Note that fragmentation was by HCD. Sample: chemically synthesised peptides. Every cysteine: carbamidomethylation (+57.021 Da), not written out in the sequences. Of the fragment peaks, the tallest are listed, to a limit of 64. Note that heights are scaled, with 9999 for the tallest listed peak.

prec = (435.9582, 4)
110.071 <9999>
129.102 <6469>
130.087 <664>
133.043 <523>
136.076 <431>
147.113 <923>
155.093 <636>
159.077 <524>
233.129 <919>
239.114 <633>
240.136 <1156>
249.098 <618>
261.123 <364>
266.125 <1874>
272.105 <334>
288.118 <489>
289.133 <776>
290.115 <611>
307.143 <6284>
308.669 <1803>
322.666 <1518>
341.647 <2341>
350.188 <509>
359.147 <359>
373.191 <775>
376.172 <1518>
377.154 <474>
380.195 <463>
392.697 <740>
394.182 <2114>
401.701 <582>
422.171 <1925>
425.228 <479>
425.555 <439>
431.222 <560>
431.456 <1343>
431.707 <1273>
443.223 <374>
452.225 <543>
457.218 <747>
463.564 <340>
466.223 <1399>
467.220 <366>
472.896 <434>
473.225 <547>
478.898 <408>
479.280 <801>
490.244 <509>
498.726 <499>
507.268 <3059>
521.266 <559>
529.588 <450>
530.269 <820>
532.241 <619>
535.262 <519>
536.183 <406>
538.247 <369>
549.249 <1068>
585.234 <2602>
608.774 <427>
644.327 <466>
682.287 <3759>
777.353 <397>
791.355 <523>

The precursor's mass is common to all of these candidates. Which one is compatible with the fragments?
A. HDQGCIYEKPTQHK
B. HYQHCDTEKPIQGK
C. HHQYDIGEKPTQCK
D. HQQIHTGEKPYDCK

D. How many b and y ions does each candidate match? 3 for A, 3 for B, 5 for C and 19 for D.

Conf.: high, 99%
Ion assignments: imm H = 110.071 | y(1)-H2O = 129.102 | y(1)-NH3 = 130.087 | imm C(cam) = 133.043 | imm Y = 136.076 | y(1) = 147.113 | TG internal = 159.077 | PY-CO internal = 233.129 | HT internal = 239.114 | b(2)-NH3 = 249.098 | PY internal = 261.123 | b(2) = 266.125 | TGE internal = 288.118 | y(2)-H2O = 289.133 | y(2)-NH3 = 290.115 | y(2) = 307.143 | b(5)(2+) = 322.666 | y(5)(2+) = 341.647 | b(6)(2+) = 373.191 | b(3)-H2O = 376.172 | b(3)-NH3 = 377.154 | b(7)-H2O(2+) = 392.697 | b(3) = 394.182 | b(7)(2+) = 401.701 | y(3) = 422.171 | precursor-H2O(4+) = 431.456 | precursor-NH3(4+) = 431.707 | b(8)-H2O(2+) = 457.218 | b(8)(2+) = 466.223 | b(12)(3+) = 478.898 | b(4)-NH3 = 490.244 | y(8)(2+) = 498.726 | b(4) = 507.268 | b(9)-H2O(2+) = 521.266 | b(9)(2+) = 530.269 | b(13)(3+) = 532.241 | PYDC internal = 536.183 | y(9)(2+) = 549.249 | y(4) = 585.234 | y(10)-H2O(2+) = 608.774 | b(5) = 644.327 | y(5) = 682.287